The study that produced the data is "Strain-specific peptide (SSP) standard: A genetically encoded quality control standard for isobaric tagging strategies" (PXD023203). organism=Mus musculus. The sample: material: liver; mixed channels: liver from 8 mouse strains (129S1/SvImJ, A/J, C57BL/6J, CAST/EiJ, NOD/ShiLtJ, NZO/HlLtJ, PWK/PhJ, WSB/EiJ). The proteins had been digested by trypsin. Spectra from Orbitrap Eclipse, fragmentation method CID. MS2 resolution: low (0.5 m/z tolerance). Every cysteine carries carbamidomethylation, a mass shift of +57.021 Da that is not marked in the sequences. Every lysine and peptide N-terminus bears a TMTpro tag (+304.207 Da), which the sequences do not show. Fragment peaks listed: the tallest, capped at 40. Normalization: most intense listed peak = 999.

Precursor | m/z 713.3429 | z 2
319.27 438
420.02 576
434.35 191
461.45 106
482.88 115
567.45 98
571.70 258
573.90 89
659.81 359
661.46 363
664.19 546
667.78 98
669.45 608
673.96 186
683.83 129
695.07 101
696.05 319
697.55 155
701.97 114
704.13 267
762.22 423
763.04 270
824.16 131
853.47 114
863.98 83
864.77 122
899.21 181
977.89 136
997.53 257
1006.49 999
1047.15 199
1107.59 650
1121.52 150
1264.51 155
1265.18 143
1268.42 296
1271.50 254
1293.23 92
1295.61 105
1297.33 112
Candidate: DLNDTEDSGR (confidence 90%)
Molecular formula: C50[13C]7H93N15[15N]2O25
Theoretical neutral mass: 1424.6704 Da
Precursor mass error: +0.6 ppm
Intensity explained: 41%
Bond coverage: 4 of 9
Observed mass: 1424.671 Da
Order taken from the database: L2-D4, T5-E6, S8-R10
Fragment matches:
y3	319.27
y4	434.35
y6	664.19
y9	1006.49
b1	420.02
b4	762.22
b7	1107.59
b4 13C	763.04